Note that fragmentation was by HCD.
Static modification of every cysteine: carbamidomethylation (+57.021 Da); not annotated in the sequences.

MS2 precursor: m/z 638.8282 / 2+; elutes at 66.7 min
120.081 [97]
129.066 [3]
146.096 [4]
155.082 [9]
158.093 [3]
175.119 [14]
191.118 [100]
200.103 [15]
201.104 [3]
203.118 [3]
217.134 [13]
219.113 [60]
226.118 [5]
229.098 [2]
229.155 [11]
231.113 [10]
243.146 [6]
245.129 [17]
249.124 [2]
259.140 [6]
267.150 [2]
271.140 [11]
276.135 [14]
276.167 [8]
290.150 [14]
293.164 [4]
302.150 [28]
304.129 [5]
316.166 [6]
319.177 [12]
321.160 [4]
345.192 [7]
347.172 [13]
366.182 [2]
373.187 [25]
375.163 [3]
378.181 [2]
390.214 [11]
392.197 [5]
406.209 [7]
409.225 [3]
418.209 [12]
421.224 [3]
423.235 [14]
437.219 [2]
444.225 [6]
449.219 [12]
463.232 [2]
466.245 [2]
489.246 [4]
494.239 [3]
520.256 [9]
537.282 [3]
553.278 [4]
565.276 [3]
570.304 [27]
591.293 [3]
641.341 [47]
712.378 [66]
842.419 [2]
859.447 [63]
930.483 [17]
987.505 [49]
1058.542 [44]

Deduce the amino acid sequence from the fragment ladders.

Neutral precursor mass: 1275.642 Da, from m/z 638.8282 at charge 2+.

Stepping through the y ions from the C-terminus, beginning from water plus a proton (19.018):
y1 175.119: +156.101 = R
y2 276.167: +101.048 = T
y3 423.235: +147.068 = F
y4 570.304: +147.069 = F
y5 641.341: +71.037 = A
y6 712.378: +71.037 = A
y7 859.447: +147.069 = F
y8 930.483: +71.036 = A
y9 987.505: +57.022 = G
y10 1058.542: +71.037 = A
From the end of the y ladder to the whole peptide (MH+): 218.11 = possibly A + F

b series, N-terminal residue first, counted from a proton (1.007):
b2 219.113: +218.106 = possibly A + F
b3 290.150: +71.037 = A
b4 347.172: +57.022 = G
b5 418.209: +71.037 = A
b6 565.276: +147.067 = F

Combined: <218.106>AGAFAAFFTR. These steps give only the mass of each gap.

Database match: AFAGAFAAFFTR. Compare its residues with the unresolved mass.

The gap of 218.106 is AF, calculated 218.106.
Its calculated mass is 1275.640 Da, and the precursor gives 1275.642.

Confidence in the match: 0.99
Fragment ions: 175.119 is y1, 276.167 is y2, 423.235 is y3, 570.304 is y4, 641.341 is y5, 712.378 is y6, 859.447 is y7, 930.483 is y8, 987.505 is y9, 1058.542 is y10, 219.113 is b2, 290.150 is b3, 347.172 is b4, 418.209 is b5, 565.276 is b6, 158.093 is y1-NH3, 259.140 is y2-NH3, 406.209 is y3-NH3, 553.278 is y4-NH3, 842.419 is y7-NH3, 421.224 is y7-H2O 2+, 201.104 is b2-H2O, 191.118 is a2, 319.177 is a4, 390.214 is a5, 537.282 is a6, 129.066 is internal AG, 200.103 is internal AGA, 231.113 is internal FT-H2O, 249.124 is internal FT, 276.135 is internal FAG, 366.182 is internal AFF, 437.219 is internal FAAF, 120.081 is imm F